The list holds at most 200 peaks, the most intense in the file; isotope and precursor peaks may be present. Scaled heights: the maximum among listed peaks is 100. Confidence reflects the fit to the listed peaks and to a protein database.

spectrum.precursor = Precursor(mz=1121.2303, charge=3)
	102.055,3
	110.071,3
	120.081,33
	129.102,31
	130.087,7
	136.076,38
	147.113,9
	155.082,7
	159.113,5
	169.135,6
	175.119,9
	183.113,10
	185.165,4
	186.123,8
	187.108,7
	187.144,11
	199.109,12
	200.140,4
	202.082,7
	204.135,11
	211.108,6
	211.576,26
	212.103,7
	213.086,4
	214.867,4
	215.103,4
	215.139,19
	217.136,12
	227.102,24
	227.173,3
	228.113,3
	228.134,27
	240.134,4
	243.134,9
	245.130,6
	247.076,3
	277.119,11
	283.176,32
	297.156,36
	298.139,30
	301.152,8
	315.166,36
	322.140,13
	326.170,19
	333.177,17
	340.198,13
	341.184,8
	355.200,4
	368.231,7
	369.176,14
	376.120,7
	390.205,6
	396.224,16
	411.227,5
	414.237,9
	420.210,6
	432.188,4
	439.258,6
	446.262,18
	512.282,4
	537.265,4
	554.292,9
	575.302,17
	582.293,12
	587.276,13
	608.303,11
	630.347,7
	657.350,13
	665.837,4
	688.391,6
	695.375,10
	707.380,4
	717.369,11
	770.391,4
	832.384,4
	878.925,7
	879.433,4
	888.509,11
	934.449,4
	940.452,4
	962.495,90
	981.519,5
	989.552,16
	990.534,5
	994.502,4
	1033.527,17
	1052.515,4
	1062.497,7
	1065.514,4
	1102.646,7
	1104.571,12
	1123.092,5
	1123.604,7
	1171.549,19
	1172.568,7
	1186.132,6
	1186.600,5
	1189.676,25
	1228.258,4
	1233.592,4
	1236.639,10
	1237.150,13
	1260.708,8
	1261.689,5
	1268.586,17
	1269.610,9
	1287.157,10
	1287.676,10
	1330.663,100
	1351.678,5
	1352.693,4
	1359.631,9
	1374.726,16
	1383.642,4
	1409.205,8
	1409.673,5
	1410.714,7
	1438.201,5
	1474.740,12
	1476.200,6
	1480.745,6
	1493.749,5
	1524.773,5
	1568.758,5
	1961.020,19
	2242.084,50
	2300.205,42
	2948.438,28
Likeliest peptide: INSVMDETTAGPGKPFGEGVNASLTSLLELGEK 0.95
Modifications: none | Calculated monoisotopic mass: 3360.6759 Da | Mass error: -2.0 ppm | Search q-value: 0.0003 | Protein match: Putative dipeptidase YtjP (ytjP, O34944) | Neutral mass: 3360.669 Da | Order taken from the database: I1-N2, G11-K14, P15-V20, S26-L27, G31-E32
Ions assigned: 102.055 imm E | 120.081 imm F | 129.102 y1-18 | 130.087 y1-17 | 147.113 y1 | 200.140 a2 | 211.108 b2-17 | 212.103 internal GPG | 228.134 b2 | 283.176 internal PGK | 297.156 b3-18 | 298.139 b3-17 | 301.152 internal NSV | 315.166 b3 | 333.177 y3 | 340.198 internal GPGK | 376.120 internal MDE | 396.224 b4-18 | 414.237 b4 | 432.188 internal NSVM | 446.262 y4 | 575.302 y5 | 688.391 y6 | 888.509 y8 | 989.552 y9 | 1062.497 b10 | 1102.646 y10 | 1186.132 y24^2+ | 1189.676 y11 | 1236.639 y25^2+ | 1237.150 y25^2+ iso1 | 1260.708 y12 | 1287.157 y26^2+ | 1351.678 y27^2+ | 1374.726 y13 | 1383.642 b14-18 | 1409.205 y28^2+ | 1474.740 y29^2+ | 1961.020 y19 | 2242.084 b23-18 | 2300.205 y23 | 2948.438 y29

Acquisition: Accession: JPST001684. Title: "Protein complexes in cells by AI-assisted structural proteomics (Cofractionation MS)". Sample species: Bacillus subtilis subsp. subtilis str. 168. Experimental condition: strain: 168. Proteolysis: trypsin. MS used: Q Exactive.